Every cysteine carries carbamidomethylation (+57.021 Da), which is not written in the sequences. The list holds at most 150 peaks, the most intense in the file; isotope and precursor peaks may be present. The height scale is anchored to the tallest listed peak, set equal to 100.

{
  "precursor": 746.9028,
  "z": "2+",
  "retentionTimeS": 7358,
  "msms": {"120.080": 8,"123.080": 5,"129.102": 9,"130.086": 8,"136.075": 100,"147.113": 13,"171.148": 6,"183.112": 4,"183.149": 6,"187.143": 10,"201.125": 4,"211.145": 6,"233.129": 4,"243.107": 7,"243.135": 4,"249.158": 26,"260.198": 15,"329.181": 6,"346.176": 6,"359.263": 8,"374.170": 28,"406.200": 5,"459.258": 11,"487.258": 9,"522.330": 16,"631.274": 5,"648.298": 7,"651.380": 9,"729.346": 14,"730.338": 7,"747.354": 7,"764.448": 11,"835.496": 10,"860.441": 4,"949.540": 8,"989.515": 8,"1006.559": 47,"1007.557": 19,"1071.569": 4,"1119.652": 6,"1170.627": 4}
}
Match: [-17.0265]-QVYIGNALEYVLK
Confidence: 99%
Other candidates: none in contention
Precursor mass error: -4.2 ppm | Matched intensity: 74% | Cleavages seen: 10 of 12 | Measured neutral mass: 1491.791 Da | Residues the ladder does not order: Q1-Y3
Ion assignments: 147.113 is y1 | 260.198 is y2 | 359.263 is y3 | 522.330 is y4 | 651.380 is y5 | 764.448 is y6 | 835.496 is y7 | 949.540 is y8 | 1006.559 is y9 | 1119.652 is y10 | 374.170 is b3 | 487.258 is b4 | 729.346 is b7 | 129.102 is y1-H2O | 130.086 is y1-NH3 | 989.515 is y9-NH3 | 183.112 is a2 | 346.176 is a3 | 459.258 is a4 | 243.135 is int. LE | 406.200 is int. LEY | 136.075 is immonium Y | 1007.557 is y9 isotope

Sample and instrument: The sample is from Rattus norvegicus. Proteins were subjected to digestion with trypsin. Instrument for these spectra: Q Exactive.